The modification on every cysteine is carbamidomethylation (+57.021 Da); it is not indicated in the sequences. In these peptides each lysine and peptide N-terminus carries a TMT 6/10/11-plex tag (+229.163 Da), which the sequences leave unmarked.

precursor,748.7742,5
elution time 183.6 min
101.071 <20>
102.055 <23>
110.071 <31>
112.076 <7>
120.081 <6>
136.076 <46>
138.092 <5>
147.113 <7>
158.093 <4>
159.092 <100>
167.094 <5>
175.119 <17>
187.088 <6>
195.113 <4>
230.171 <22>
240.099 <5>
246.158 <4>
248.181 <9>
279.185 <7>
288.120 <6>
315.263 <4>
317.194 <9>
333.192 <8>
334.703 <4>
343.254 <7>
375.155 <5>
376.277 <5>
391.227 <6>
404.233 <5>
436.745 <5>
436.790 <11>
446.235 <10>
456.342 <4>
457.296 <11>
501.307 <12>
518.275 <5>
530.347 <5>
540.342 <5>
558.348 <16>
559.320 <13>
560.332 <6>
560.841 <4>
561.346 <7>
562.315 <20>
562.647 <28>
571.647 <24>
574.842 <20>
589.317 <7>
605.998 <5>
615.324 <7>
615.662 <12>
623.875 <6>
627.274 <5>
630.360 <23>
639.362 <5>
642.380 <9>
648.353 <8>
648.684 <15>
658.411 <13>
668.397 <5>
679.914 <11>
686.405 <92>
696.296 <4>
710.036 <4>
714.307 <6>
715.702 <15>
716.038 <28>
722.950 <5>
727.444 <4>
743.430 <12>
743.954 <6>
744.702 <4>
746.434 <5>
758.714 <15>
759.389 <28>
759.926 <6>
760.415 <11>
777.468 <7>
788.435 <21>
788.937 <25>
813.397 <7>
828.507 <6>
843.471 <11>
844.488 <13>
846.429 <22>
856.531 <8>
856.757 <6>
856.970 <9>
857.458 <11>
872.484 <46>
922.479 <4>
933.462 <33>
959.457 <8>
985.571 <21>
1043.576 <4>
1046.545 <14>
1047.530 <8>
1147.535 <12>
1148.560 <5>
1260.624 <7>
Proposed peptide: AKVDEFPLCGHMVSDEYEQLSSEALEAAR
Certainty: 99%
PTMs: only the fixed ones
Chemical formula: C156[13C]8H257N39[15N]2O54S2
Monoisotopic mass: 3738.8275 Da
Precursor error: +1.9 ppm
Bonds covered: 21 of 28
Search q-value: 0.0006
Measured neutral mass: 3738.835 Da
Order taken from the database: A1-D4, P7-L8, S14-D15, Y17-Q19
Matched peaks:
mz,ion
101.07,imm Q
102.06,imm E
110.07,imm H
120.08,imm F
136.08,imm Y
158.09,y1-NH3
175.12,y1
230.17,cleaved tag
246.16,y2
288.12,internal SEA
317.19,y3
375.16,internal SSEA
436.79,b4++
446.24,y4
501.31,b5++
559.32,y5
571.65,b11+++
574.84,b6++
615.32,b12+++
615.66,b12+++ iso1
630.36,y6
648.35,b13+++
648.68,b13+++ iso1
679.91,b8++
696.30,internal PLCGHM
715.70,b15+++
716.04,b15+++ iso1
758.71,b16+++
759.39,y7
759.93,b9++
788.44,b10++
788.94,b10++ iso1
846.43,y8
856.97,b11++
922.48,b12++
933.46,y9
1046.55,y10

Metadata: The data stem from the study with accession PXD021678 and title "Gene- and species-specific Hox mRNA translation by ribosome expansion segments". Organism of origin: Mus musculus. Sample details: strain: C3H/10T1/2; material: cell lysate; extract: 4xS1m aptamer RNA pulldown, RNase A eluate. Proteolysis was carried out with trypsin. MS2 spectra: HCD, acquired on LTQ Orbitrap Elite.